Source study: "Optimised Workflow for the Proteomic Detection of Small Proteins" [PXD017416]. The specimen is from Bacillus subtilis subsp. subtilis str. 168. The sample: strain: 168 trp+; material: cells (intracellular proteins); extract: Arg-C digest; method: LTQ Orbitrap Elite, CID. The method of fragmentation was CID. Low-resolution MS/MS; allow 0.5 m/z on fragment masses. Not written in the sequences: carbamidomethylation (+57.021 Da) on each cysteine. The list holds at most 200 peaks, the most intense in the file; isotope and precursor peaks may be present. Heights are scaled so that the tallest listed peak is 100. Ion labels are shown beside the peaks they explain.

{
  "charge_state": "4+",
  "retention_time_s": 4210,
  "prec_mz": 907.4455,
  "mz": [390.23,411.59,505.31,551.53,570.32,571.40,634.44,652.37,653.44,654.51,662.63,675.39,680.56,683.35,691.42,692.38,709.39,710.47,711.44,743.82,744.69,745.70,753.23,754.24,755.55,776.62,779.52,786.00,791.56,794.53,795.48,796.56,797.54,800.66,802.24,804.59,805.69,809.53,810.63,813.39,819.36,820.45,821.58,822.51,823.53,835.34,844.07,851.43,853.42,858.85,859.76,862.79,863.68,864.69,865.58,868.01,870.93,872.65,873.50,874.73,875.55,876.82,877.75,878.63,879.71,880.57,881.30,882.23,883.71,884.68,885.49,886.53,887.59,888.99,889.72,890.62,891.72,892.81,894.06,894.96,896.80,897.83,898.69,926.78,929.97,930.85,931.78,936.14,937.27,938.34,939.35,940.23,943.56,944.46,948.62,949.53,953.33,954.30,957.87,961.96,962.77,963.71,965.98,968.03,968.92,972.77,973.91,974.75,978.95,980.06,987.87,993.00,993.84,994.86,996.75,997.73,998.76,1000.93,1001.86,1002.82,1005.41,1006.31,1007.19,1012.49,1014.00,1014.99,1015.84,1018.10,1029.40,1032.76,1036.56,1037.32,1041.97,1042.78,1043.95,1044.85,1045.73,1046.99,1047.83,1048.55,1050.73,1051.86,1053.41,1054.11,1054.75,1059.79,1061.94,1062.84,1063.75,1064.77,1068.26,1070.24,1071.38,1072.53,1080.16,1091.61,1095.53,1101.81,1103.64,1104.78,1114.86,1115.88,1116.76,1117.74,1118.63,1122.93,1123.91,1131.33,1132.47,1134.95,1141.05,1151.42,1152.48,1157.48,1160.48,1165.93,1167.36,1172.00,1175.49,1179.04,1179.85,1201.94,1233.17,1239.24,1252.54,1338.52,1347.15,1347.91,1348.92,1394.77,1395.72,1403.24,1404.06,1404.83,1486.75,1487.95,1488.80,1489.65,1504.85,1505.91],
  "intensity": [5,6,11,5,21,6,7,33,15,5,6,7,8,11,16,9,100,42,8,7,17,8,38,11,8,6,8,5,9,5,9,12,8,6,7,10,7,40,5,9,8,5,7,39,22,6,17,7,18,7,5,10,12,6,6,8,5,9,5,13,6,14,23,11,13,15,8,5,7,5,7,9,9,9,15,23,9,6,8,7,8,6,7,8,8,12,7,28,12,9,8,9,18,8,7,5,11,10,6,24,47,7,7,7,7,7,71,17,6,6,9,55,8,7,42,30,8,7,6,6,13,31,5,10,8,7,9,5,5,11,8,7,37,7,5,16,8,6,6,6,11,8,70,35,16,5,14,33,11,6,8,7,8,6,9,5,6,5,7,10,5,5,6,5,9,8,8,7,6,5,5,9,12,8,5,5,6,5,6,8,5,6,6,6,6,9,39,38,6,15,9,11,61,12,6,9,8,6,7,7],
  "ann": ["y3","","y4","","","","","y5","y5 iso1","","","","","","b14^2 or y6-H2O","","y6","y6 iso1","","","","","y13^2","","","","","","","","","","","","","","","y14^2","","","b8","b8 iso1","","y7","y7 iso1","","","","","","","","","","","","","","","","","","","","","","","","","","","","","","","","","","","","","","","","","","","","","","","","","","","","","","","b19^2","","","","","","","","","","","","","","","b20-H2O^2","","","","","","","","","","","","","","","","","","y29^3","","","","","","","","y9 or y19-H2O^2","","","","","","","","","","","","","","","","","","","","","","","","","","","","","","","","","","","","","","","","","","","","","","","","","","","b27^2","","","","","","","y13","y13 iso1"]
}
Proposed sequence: SATDEMALGIIHAAQDQGLSIPEDLDIIGFDNTR
Match probability: 99%
Modifications: none | Monoisotopic mass: 3625.7570 Da | Precursor error: -1.1 ppm | Matched intensity: 21% | Bond coverage: 10 of 33 | From protein: Catabolite control protein A (ccpA, P25144) | Order taken from the database: S1-E5, M6-L8, G9-L19, P22-I27, N32-R34